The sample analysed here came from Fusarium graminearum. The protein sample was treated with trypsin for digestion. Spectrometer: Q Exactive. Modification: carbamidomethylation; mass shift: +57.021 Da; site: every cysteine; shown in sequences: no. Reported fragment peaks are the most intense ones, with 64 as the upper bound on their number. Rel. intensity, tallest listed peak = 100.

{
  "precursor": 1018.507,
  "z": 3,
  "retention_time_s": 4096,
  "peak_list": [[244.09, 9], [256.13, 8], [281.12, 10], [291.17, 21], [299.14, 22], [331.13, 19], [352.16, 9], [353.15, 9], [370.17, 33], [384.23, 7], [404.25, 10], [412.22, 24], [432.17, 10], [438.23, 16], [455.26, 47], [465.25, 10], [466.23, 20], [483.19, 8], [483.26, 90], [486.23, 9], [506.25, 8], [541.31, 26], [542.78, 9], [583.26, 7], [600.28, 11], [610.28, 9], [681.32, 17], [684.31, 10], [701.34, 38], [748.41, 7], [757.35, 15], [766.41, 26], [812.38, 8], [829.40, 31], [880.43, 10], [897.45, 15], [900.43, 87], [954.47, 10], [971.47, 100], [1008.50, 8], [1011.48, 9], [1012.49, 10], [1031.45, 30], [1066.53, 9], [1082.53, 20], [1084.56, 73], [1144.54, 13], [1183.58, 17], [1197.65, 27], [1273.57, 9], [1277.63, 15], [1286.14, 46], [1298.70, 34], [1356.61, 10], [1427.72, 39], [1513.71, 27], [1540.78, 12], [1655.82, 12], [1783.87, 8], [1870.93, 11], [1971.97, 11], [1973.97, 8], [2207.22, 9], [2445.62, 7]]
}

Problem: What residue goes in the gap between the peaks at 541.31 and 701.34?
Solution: Spacing 160.03 -> cysteine (C) with carbamidomethylation, residue mass 160.03.

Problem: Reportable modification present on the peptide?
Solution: Modifications to report: none.

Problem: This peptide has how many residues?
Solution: The peptide has 29 residues.

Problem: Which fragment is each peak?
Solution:
- 291.17: y3+ +GSK
- 404.25: y4+ +L
- 541.31: y5+ +H
- 701.34: y6+ +C
- 829.40: y7+ +Q
- 900.43: y8+ +A
- 971.47: y9+ +A
- 486.23: y9++
- 1084.56: y10+ +L
- 542.78: y10++
- 1197.65: y11+ +L
- 1298.70: y12+ +T
- 1427.72: y13+ +E
- 1655.82: y15+ +DI
- 1783.87: y16+ +Q
- 1870.93: y17+ +S
- 1971.97: y18+ +T
- 1144.54: y21++ +MNA
- 1286.14: y24++ +PSV
- 256.13: b3+ +APS
- 370.17: b4+ +N
- 483.26: b5+ +L
- 766.41: b8+ +PSV
- 897.45: b9+ +M
- 1011.48: b10+ +N
- 1082.53: b11+ +A
- 1183.58: b12+ +T
- 1513.71: b15+ +SQD
- 684.31: y6-NH3+
- 812.38: y7-NH3+
- 1066.53: y10-H2O+
- 1277.63: y24-NH3++
- 352.16: b4-H2O+
- 353.15: b4-NH3+
- 465.25: b5-H2O+
- 466.23: b5-NH3+
- 748.41: b8-H2O+
- 880.43: b9-NH3+
- 455.26: a5+
- 1012.49: precursor-H2O+++
- 244.09: int(QD)
- 281.12: int(PSN-H2O)
- 299.14: int(PSN)
- 331.13: int(SQD)
- 384.23: int(LAAQ)
- 412.22: int(PSNL)
- 432.17: int(TSQD)
- 600.28: int(PSVMNA)

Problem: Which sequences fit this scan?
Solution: APSNLPSVMNATSQDIETLLAAQCHLGSK
Certainty: secure

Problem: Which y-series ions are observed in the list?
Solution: y3, y4, y5, y6, y7, y8, y9, y10, y11, y12, y13, y15, y16, y17, y18, y21 and y24.

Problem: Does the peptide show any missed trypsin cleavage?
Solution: No.